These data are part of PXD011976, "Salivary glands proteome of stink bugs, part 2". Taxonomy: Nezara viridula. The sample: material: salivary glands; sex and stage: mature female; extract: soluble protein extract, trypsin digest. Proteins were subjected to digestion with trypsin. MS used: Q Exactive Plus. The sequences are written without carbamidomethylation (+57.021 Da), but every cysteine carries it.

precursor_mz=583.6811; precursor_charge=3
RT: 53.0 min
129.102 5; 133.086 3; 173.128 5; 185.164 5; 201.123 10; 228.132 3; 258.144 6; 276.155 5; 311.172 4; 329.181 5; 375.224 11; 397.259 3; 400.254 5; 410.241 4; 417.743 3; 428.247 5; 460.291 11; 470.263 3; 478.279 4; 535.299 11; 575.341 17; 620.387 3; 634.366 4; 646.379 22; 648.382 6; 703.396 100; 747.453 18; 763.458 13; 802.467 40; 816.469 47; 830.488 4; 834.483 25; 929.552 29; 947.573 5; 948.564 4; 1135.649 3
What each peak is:
276.155: y2 +EK
375.224: y3 +V
575.341: y5 +SL
646.379: y6 +A
703.396: y7 +G
802.467: y8 +V
228.132: b2 +IN
478.279: b4 +LH
535.299: b5 +G
648.382: b6 +I
747.453: b7 +V
834.483: b8 +S
417.743: b8 2+
947.573: b9 +I
129.102: y1-H2O
258.144: y2-H2O
816.469: b8-H2O
929.552: b9-H2O
620.387: a6
173.128: internal SI-CO
201.123: internal SI
329.181: internal GASL
Best candidate: INLHGIVSIVGASLVEK (prob. 0.99)
Chemical formula: C79H137N21O23
Calculated monoisotopic mass: 1748.0196 Da
Precursor error: +1.1 ppm
Bonds covered: 12 of 16
Source protein: Uncharacterized protein (NEZAVI_LOCUS7982, A0A9P0MPU9)
Precursor neutral mass: 1748.021 Da